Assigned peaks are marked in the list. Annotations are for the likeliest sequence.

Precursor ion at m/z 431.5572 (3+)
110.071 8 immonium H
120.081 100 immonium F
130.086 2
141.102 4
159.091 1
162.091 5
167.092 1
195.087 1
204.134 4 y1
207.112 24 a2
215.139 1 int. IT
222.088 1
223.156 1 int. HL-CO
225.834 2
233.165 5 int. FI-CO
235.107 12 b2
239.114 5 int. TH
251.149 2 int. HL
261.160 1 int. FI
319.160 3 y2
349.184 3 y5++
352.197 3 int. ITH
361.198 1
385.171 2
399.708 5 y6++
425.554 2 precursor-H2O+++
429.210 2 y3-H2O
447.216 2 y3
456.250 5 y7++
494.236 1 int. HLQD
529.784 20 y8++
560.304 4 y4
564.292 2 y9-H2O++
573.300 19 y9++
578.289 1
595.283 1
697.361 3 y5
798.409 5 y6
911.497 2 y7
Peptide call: FSFITHLQDK(cam) (60%); or FSFITHLQD(cam)K (10%)
Measured neutral mass: 1291.650 Da

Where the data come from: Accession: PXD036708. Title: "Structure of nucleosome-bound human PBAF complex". The sample analysed here came from Homo sapiens. Structural study of the recombinant 13-subunit human PBAF chromatin remodeling complex bound to an in vitro acetylated nucleosome in the ADP-BeF3 state. Cross-linking mass spectrometry of the PBAF-nucleosome complex supported cryo-EM model building; the three runs are repeat injections of one cross-linked sample. Sample conditions: strain: Expi293F; material: purified recombinant PBAF complex bound to acetylated nucleosome; treatment: DSS cross-linking with ADP-BeF3. Peptides were produced with trypsin as the protease. Fragmentation by HCD; spectra measured on Q Exactive.